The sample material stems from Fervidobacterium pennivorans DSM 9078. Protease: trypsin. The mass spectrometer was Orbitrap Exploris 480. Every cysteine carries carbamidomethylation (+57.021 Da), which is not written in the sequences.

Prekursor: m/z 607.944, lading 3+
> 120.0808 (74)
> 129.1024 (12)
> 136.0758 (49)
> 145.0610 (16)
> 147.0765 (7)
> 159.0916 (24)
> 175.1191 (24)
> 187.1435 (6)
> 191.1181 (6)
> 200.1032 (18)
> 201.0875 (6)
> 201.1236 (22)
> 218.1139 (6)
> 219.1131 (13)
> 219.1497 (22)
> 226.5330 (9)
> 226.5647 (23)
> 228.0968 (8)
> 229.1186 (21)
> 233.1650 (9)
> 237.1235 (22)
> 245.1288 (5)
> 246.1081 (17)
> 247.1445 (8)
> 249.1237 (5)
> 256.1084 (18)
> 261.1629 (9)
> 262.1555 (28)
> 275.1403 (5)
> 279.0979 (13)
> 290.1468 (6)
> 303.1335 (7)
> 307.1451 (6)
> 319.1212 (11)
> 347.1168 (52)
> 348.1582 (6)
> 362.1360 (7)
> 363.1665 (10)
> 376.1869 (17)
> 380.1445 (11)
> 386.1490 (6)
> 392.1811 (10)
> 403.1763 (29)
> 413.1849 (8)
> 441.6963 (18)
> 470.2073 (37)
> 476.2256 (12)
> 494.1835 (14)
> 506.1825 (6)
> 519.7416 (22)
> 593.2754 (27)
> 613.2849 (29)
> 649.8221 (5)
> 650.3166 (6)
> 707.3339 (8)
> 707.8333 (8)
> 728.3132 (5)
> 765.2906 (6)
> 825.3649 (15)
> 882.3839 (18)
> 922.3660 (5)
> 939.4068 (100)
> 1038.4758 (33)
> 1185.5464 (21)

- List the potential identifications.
  SGTYDIFVGGPDHWDR
ID confidence: near certain, 99%
Alternative assignments: none in contention

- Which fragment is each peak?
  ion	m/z
immonium F	120.08
immonium Y	136.08
b2	145.06
immonium W	159.09
y1	175.12
DI-CO internal	201.12
a3	218.11
FV-CO internal	219.15
b3-H2O	228.10
DI internal	229.12
b3	246.11
FV internal	247.14
YD internal	279.10
y2	290.15
y4 2+	307.15
TYD-H2O internal	362.14
DIF internal	376.19
TYD internal	380.14
YDI internal	392.18
y6 2+	413.18
y7 2+	441.70
y8 2+	470.21
y3	476.23
y9 2+	519.74
y10 2+	593.28
y4	613.28
y11 2+	649.82
y12 2+	707.33
y12 2+ isotope	707.83
y5	728.31
y6	825.36
y7	882.38
y8	939.41
y9	1038.48
y10	1185.55

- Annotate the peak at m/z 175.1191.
  Assignment for m/z 175.1191: y1, i.e. the last residue (R), charge 1+.

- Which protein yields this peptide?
  Fervidolysin (fls, Q93LQ6), residues 523 to 538.

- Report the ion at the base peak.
  The peak at m/z 939.4068 is assigned to y8, which represents the last 8 residues (GGPDHWDR), charge 1+.